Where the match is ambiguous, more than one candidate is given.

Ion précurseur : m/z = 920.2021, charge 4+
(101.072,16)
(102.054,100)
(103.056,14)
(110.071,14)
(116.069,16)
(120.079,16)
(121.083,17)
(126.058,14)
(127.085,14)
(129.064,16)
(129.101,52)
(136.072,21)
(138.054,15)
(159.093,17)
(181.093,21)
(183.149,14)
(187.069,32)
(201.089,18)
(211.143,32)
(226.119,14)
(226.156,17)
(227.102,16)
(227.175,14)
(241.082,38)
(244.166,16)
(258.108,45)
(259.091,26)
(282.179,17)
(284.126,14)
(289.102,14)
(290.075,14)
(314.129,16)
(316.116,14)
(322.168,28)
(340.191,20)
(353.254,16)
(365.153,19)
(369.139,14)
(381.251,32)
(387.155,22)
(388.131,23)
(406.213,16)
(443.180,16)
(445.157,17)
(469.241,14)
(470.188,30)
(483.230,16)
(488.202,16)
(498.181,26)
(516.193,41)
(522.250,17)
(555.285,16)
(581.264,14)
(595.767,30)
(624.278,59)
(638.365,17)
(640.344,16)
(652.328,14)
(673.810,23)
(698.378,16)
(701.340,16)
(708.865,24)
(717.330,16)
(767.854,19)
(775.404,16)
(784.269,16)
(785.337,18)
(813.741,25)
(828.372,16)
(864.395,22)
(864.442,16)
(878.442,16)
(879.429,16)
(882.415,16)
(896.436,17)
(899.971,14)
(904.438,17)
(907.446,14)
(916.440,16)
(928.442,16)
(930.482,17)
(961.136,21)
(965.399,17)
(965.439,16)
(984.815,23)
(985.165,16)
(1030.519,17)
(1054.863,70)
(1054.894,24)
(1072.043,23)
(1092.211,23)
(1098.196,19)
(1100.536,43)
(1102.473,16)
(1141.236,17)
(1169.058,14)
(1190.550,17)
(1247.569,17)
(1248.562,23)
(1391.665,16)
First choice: AGEEEPLAVAWSTHGPADLVLTSVGPQHAGTYSC(cam)R(me)
Confidence in the match: 0.80
Measured neutral mass: 3676.779 Da
Annotation: a(2)+ at 101.072, immonium E at 102.054, immonium H at 110.071, b(2)+ at 129.064, immonium W at 159.093, internal GPA at 226.119, b(3)+ at 258.108, internal PLA at 282.179, internal GEE at 316.116, b(4)-H2O+ at 369.139, internal PLAV at 381.251, b(4)+ at 387.155, internal EEE at 388.131, internal GEEE at 445.157, b(5)-H2O+ at 498.181, b(5)+ at 516.193, y(10)++ at 595.767, y(11)++ at 624.278, internal PLAVAW at 638.365, y(12)++ at 673.810, y(13)++ at 717.330, y(14)++ at 767.854, y(7)+ at 828.372, b(9)-H2O+ at 878.442, b(9)+ at 896.436, y(25)+++ at 904.438, y(17)++ at 930.482, y(27)+++ at 961.136, y(8)+ at 965.439, y(28)+++ at 984.815, y(30)+++ at 1054.863, y(20)++ at 1072.043, y(21)++ at 1100.536, y(22)++ at 1169.058, y(10)+ at 1190.550, y(11)+ at 1247.569, y(11)+ iso1 at 1248.562, y(26)++ at 1391.665

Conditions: Protease: trypsin. Note that fragmentation was by HCD.